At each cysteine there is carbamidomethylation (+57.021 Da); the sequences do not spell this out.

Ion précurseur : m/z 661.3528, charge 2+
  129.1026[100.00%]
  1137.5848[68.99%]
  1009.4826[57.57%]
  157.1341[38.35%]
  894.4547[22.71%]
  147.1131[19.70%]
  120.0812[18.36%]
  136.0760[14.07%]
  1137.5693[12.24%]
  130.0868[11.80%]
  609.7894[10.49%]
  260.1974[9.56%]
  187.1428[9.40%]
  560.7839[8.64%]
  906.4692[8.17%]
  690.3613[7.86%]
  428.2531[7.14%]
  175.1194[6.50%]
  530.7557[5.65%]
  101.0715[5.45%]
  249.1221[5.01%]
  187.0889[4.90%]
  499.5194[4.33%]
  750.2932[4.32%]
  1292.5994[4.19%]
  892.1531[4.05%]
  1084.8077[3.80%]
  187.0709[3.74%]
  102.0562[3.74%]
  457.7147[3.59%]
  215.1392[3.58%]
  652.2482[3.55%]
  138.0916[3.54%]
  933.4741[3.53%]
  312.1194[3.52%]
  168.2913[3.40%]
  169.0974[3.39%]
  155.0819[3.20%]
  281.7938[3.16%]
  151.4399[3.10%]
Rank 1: AIKDGFTAEELK (confidence 60%) or ALKDGFTAEELK (confidence 35%)
Leucine and isoleucine cannot be told apart here.
Precursor neutral mass: 1320.691 Da
Peaks accounted for, assuming the first: y1 +K at 147.1131, y2 +L at 260.1974, y6 at 690.3613, y8 +GF at 894.4547, y9 +D at 1009.4826, y10 +K at 1137.5848, b4 at 428.2531, b9 at 933.4741, y1-H2O at 129.1026, y1-NH3 at 130.0868, y10-NH3++ at 560.7839, a2 at 157.1341, int(FT) at 249.1221, imm. E at 102.0562, imm. F at 120.0812

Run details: The specimen is from Flavobacterium johnsoniae. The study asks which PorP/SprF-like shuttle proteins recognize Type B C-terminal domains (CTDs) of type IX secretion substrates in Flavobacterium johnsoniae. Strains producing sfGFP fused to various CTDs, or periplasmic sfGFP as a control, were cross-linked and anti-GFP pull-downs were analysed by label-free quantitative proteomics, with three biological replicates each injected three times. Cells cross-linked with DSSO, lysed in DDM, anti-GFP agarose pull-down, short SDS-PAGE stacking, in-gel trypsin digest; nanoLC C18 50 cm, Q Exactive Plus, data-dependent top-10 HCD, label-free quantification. Conditions of this sample: strain: CJ1827 (streptomycin-resistant derivative of ATCC 17061); material: cell lysate; medium: Casitone Yeast Extract (CYE); extract: anti-GFP co-immunoprecipitation after DSSO cross-linking. Digestion enzyme: trypsin. Run on Q Exactive Plus. The peak lists were processed by MaxQuant, which moves fragments of known charge to their 1+ m/z.